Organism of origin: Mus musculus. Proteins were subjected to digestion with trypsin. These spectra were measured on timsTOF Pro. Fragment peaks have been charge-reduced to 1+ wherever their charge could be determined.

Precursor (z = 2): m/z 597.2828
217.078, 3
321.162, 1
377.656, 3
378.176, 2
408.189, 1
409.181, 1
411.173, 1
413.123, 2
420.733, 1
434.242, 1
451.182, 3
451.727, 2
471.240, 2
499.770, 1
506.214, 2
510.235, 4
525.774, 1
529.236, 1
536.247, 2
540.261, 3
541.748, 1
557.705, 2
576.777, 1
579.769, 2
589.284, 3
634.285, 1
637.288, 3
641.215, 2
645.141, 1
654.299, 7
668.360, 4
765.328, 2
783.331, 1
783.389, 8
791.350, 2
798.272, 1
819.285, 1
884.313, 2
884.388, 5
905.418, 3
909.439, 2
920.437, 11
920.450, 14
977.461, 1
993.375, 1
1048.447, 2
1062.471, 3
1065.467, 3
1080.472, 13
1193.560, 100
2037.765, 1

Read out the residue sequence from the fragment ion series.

Since the precursor at m/z 597.2828 has charge 2+, its neutral mass is 1192.551 Da.

Take water plus a proton (19.018) as the start and read the y series from the C-terminus:
y ion 540.261: +521.243 = an unread stretch
y ion 668.360: +128.099 = K
y ion 783.389: +115.029 = D
y ion 920.450: +137.061 = H
y ion 1080.472: +160.022 = C(+57.02)
Going from the last y ion to the whole peptide (MH+): 113.09 = L/I

For the b series, read from the N-terminus and start from a proton (1.007):
b ion 411.173: +410.166 = an unread stretch
b ion 654.299: +243.126 = a gap, perhaps D + K, or R + S
b ion 783.331: +129.032 = E
b ion 884.388: +101.057 = T
From the last b ion to the whole peptide (MH+ - H2O): 291.16 = a gap, perhaps K + Y

Combined: LC(cam)HDKET[291.16 Da]. These steps give only the mass of each gap. L stands for leucine or isoleucine, which have the same mass.

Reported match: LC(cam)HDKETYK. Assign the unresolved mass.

YK weighs 291.158, for the gap of 291.16.
The peptide's calculated mass is 1192.555 Da.

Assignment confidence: 0.99
Peak labels: 411.173 [b3] | 413.123 [int. C(cam)HD] | 451.727 [y7-H2O++] | 540.261 [y4] | 637.288 [b5-NH3] | 654.299 [b5] | 668.360 [y5] | 765.328 [b6-H2O] | 783.331 [b6] | 783.389 [y6] | 884.388 [b7] | 920.450 [y7] | 1062.471 [y8-H2O] | 1080.472 [y8] | 1193.560 [p]